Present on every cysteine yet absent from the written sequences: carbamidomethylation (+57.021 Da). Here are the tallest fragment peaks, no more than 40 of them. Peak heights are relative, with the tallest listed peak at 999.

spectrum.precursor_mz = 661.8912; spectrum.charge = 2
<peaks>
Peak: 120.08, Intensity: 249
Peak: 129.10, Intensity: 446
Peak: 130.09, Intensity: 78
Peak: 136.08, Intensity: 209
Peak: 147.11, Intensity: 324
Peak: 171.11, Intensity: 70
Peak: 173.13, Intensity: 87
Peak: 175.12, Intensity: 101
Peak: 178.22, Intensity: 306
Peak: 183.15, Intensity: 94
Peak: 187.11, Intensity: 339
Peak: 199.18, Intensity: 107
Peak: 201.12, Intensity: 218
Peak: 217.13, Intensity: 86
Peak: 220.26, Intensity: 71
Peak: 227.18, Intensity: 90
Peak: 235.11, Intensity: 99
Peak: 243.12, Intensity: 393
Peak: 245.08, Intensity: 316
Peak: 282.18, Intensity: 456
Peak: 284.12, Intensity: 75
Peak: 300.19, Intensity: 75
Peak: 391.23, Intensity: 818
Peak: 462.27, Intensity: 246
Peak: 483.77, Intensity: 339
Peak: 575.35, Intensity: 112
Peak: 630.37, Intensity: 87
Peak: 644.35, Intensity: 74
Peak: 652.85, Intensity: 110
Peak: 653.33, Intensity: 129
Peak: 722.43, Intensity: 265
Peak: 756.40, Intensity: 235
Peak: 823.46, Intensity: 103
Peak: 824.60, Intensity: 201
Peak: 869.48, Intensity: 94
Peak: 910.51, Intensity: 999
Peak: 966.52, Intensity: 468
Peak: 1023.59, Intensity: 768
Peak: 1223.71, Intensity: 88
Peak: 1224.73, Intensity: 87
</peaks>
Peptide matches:
1. VSILSTFLAPFK | almost certain, 99%
PTMs: none
Theoretical neutral mass: 1321.7646 Da
Share of listed intensity explained: 63%
Bond coverage: 10 of 11
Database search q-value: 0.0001
Residues whose order the peaks leave open: P10-F11
Peak assignments: [(120.08, "imm. F"), (129.10, "y1-H2O"), (130.09, "y1-NH3"), (147.11, "y1"), (173.13, "internal SI-CO"), (187.11, "b2"), (199.18, "internal IL-CO"), (201.12, "internal SI"), (227.18, "internal IL"), (282.18, "b3-H2O"), (300.19, "b3"), (391.23, "y3"), (462.27, "y4"), (575.35, "y5"), (722.43, "y6"), (823.46, "y7"), (910.51, "y8"), (1023.59, "y9"), (1223.71, "y11"), (1224.73, "y11+i")]

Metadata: Recorded for this sample: run type: standard; material: synthetic tryptic peptide pool. The peptide ions were fragmented by HCD; the mass spectrometer was Orbitrap Fusion ETD. Origin: chemical peptide synthesis.